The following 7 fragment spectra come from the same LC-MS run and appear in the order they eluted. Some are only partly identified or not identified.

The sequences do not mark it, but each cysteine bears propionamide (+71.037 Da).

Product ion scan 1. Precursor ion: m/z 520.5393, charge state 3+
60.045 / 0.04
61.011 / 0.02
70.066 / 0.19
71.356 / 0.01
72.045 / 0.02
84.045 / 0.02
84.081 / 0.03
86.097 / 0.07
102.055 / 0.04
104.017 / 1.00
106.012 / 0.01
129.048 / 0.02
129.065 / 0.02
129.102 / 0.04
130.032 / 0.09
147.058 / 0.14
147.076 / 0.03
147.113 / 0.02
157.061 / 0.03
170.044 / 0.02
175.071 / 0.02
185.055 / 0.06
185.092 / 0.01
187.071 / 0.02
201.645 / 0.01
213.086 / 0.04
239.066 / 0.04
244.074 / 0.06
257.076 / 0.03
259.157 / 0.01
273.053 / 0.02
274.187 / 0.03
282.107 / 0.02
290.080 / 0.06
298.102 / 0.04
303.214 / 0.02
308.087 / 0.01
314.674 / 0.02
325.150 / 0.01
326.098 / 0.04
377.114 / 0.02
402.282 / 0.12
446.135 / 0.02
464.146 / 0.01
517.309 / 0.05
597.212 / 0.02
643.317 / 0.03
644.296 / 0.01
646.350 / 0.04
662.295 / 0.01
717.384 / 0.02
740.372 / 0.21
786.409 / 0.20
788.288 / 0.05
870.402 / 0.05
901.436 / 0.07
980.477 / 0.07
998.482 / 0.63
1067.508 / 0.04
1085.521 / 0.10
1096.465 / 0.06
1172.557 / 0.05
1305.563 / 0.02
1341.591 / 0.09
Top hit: CDSSPDS[+79.9663]AEDVRK (confidence 0.98)
Mods: phosphorylation on S7; Calculated mass: 1558.5971 Da; Order not fixed by the main ion series: C1-D2, P5-S7
Explained peaks: 60.045 -> imm. S, 70.066 -> imm. P, 84.045 -> imm. E-H2O, 84.081 -> imm. K-NH3, 102.055 -> imm. E, 129.102 -> y1-H2O, 147.058 -> a1, 147.076 -> internal-SS-CO, 147.113 -> y1, 157.061 -> internal-SS-H2O, 175.071 -> internal-SS, 185.092 -> internal-SP, 201.645 -> y3^2, 213.086 -> internal-PD, 259.157 -> y4^2, 290.080 -> b2, 303.214 -> y2, 314.674 -> y5-H2O^2, 377.114 -> b3, 402.282 -> y3, 446.135 -> b4-H2O, 464.146 -> b4, 517.309 -> y4, 644.296 -> y12-H3PO4^2, 646.350 -> y5, 717.384 -> y6, 786.409 -> y7-H3PO4, 901.436 -> y8-H3PO4, 998.482 -> y9-H3PO4, 1085.521 -> y10-H3PO4, 1096.465 -> y9, 1172.557 -> y11-H3PO4

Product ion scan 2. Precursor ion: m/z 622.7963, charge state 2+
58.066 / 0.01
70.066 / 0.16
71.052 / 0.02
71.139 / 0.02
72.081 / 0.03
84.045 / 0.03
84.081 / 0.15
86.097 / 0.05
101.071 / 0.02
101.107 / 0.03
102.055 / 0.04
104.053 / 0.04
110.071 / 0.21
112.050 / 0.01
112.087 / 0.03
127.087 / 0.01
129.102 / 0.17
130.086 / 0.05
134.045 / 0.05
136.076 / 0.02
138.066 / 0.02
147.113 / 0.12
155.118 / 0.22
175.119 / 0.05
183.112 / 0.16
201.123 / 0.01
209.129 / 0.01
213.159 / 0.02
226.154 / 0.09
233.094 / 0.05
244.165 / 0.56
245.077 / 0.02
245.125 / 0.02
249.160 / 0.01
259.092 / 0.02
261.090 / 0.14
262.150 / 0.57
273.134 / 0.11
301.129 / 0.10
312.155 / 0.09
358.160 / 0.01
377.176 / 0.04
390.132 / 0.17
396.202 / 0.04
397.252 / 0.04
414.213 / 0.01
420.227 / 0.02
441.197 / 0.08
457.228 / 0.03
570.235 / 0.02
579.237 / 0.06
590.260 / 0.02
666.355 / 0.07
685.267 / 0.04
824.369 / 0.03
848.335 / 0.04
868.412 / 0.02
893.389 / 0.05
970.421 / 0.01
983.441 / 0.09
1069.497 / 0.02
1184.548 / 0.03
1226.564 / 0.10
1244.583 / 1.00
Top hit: HYLGHTDCVK isolated at M+1 (confidence 0.35)
Explained peaks: 72.081 -> imm. V, 84.081 -> imm. K-NH3, 86.097 -> imm. L/I, 101.107 -> imm. K, 110.071 -> imm. H, 129.102 -> y1-H2O, 130.086 -> y1-NH3, 136.076 -> imm. Y, 147.113 -> y1, 273.134 -> a2, 301.129 -> b2, 396.202 -> b3-H2O, 414.213 -> b3, 420.227 -> y3, 824.369 -> b7

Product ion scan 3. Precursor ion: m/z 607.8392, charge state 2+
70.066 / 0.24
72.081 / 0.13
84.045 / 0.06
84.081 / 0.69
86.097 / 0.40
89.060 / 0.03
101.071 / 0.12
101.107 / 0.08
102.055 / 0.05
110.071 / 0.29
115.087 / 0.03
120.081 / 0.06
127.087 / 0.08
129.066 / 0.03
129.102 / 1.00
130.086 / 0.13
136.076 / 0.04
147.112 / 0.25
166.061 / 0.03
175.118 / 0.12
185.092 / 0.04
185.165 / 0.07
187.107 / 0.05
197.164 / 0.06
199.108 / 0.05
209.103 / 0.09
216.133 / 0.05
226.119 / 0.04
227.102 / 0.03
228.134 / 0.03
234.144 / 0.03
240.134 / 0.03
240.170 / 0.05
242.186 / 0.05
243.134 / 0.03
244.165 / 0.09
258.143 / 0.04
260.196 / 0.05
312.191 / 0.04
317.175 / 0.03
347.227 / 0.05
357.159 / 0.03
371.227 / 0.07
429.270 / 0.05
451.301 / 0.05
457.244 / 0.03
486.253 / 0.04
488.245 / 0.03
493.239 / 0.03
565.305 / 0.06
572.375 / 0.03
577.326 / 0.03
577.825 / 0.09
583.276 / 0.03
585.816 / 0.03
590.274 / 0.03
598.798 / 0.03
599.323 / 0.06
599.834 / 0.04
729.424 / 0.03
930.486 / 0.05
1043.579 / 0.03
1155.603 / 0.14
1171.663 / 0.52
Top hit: KLEDNPK[+43.0058]SLK (confidence 0.75)
Explained peaks: 70.066 -> imm. P, 84.045 -> imm. E-H2O, 84.081 -> imm. K-NH3, 86.097 -> imm. L/I, 101.107 -> a1, 102.055 -> imm. E, 129.102 -> y1-H2O, 130.086 -> y1-NH3, 147.112 -> y1, 242.186 -> b2, 260.196 -> y2, 347.227 -> y3, 371.227 -> b3, 486.253 -> b4, 583.276 -> b5-NH3, 599.323 -> precursor-NH3^2, 729.424 -> y6

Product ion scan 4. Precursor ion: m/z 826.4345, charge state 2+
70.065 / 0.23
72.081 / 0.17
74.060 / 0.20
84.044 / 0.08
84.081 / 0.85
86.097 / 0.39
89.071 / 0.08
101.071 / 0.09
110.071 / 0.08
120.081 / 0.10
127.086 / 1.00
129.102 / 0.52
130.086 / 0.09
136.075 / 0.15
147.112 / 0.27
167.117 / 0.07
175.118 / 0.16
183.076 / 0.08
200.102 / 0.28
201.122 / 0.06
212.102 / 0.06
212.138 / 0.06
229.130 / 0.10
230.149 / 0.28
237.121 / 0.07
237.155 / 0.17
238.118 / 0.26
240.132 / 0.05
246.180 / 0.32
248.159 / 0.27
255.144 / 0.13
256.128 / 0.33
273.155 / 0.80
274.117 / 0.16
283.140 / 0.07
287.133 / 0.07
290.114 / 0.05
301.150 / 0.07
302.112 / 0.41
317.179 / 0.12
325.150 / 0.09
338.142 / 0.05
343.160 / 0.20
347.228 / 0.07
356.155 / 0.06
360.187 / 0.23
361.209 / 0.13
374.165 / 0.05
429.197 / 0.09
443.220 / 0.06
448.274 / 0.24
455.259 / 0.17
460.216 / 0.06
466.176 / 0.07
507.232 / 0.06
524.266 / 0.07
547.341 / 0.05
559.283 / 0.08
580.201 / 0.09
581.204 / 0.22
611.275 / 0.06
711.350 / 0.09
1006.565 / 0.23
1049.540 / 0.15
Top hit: [+43.0058]-TKSTGGAPTFNVTVTK (confidence 0.90)
Mods: carbamylation on the N-terminus; Calculated mass: 1650.8577 Da; Order not fixed by the main ion series: T1-K2, T4-A7, T9-N11
Explained peaks: 70.065 -> imm. P, 72.081 -> imm. V, 74.060 -> imm. T, 84.081 -> imm. K-NH3, 120.081 -> imm. F, 129.102 -> y1-H2O, 130.086 -> y1-NH3, 147.112 -> y1, 230.149 -> y2-H2O, 248.159 -> y2, 255.144 -> b2-H2O, 256.128 -> b2-NH3, 273.155 -> b2, 283.140 -> internal-GGAP, 287.133 -> internal-TGGA, 317.179 -> internal-KST, 343.160 -> b3-NH3, 347.228 -> y3, 360.187 -> b3, 443.220 -> b4-H2O, 448.274 -> y4, 455.259 -> y8^2, 460.216 -> internal-PTFN, 547.341 -> y5, 559.283 -> internal-PTFNV, 1006.565 -> y9

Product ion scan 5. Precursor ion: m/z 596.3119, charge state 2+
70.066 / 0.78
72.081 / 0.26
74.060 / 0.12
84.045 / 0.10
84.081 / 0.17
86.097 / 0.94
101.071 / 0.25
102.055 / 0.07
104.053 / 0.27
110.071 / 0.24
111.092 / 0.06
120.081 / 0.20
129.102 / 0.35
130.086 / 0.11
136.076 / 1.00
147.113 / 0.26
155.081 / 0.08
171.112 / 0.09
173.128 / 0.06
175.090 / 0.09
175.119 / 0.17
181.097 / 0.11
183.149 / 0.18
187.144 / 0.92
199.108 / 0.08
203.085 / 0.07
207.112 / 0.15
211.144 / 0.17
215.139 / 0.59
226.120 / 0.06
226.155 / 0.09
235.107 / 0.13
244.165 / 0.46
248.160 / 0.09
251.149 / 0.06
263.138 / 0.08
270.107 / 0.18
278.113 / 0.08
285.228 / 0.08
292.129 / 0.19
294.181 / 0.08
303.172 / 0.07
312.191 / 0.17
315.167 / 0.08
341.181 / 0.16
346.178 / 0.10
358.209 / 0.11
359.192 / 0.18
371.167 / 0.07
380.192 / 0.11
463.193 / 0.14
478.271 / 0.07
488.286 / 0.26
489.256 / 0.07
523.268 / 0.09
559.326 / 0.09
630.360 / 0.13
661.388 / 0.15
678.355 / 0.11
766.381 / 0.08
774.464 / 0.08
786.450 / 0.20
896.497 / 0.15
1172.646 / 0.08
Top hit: [+43.0058]-AYQGVAAPFPK (confidence 0.85)
Mods: carbamylation on the N-terminus; Calculated mass: 1190.6084 Da; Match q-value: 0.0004; Order not fixed by the main ion series: A1-Y2, P8-F9
Explained peaks: 70.066 -> imm. P, 72.081 -> imm. V, 84.045 -> imm. Q-NH3, 84.081 -> imm. K-NH3, 101.071 -> imm. Q, 120.081 -> imm. F, 129.102 -> y1-H2O, 130.086 -> y1-NH3, 136.076 -> imm. Y, 147.113 -> y1, 226.155 -> y2-H2O, 244.165 -> y2, 278.113 -> b2, 463.193 -> b4, 488.286 -> y4, 559.326 -> y5, 630.360 -> y6, 786.450 -> y8

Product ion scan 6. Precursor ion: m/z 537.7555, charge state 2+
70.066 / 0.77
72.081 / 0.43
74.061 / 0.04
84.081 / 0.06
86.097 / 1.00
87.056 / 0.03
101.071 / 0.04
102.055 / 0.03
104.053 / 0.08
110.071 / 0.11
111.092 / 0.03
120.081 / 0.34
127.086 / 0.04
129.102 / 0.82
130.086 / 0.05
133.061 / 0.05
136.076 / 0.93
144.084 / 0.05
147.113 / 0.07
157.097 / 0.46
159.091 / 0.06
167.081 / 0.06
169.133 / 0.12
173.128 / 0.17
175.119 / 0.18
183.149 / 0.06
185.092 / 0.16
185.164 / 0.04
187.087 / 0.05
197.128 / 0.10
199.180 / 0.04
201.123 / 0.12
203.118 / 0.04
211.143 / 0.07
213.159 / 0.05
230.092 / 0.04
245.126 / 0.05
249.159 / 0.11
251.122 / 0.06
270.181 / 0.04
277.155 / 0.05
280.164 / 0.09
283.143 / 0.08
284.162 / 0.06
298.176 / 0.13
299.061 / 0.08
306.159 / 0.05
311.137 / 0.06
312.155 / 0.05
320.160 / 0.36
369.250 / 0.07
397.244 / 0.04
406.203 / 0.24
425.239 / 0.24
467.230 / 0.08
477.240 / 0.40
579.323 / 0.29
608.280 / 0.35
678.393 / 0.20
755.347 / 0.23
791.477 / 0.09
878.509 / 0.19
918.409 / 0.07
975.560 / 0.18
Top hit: [+43.0058]-IYFMAGSSR (confidence 0.90)
Mods: carbamylation on the N-terminus; Calculated mass: 1073.4964 Da; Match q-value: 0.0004; Order not fixed by the main ion series: G6-S8
Explained peaks: 86.097 -> imm. L/I, 104.053 -> imm. M, 120.081 -> imm. F, 129.102 -> a1, 136.076 -> imm. Y, 157.097 -> b1, 175.119 -> y1, 245.126 -> y2-NH3, 283.143 -> internal-YF-CO, 311.137 -> internal-YF, 320.160 -> b2, 406.203 -> y4, 467.230 -> b3, 477.240 -> y5, 608.280 -> y6, 755.347 -> y7, 918.409 -> y8

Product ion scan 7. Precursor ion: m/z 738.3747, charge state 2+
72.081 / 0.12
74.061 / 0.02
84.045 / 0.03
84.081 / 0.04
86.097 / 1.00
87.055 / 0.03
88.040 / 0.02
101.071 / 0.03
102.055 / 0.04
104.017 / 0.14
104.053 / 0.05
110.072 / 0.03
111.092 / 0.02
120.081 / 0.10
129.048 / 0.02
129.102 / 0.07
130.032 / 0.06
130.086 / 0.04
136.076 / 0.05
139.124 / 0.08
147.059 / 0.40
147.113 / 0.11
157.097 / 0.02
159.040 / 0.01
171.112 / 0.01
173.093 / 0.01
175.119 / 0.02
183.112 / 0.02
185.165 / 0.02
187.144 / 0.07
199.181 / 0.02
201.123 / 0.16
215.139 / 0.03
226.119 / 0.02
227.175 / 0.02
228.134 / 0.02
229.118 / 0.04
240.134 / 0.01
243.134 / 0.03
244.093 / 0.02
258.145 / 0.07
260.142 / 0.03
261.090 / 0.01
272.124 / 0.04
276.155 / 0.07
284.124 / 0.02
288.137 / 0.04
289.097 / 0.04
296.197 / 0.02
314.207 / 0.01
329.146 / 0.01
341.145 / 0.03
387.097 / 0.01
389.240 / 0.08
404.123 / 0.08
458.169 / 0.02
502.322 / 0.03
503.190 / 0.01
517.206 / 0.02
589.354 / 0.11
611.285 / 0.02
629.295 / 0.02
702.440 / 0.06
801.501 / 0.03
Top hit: [+43.0058]-DICNDVLSLLEK (confidence 0.80)
Explained peaks: 72.081 -> imm. V, 84.045 -> imm. E-H2O, 84.081 -> imm. K-NH3, 86.097 -> imm. L/I, 87.055 -> imm. N, 88.040 -> imm. D, 102.055 -> imm. E, 129.102 -> y1-H2O, 130.086 -> y1-NH3, 147.113 -> y1, 159.040 -> b1, 183.112 -> internal-LS-H2O, 199.181 -> internal-LL-CO, 201.123 -> internal-LS, 215.139 -> internal-LE-CO, 227.175 -> internal-LL, 243.134 -> internal-LE, 258.145 -> y2-H2O, 260.142 -> internal-IC-CO, 272.124 -> b2, 276.155 -> y2, 288.137 -> internal-IC, 289.097 -> internal-CN, 296.197 -> internal-LSL-H2O, 314.207 -> internal-LSL, 329.146 -> internal-NDV, 389.240 -> y3, 404.123 -> internal-CND, 502.322 -> y4, 503.190 -> internal-CNDV, 517.206 -> internal-ICND, 589.354 -> y5, 702.440 -> y6, 801.501 -> y7

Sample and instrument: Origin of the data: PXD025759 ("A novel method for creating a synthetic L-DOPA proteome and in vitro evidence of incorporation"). In terms of species, the sample is from Homo sapiens. Sample details: strain: SH-SY5Y; material: cell lysate tryptic digest (pooled, untreated cells); treatment: none (unconverted control digest); dose: none. The proteins underwent trypsin digestion. Note that the instrument was Q Exactive.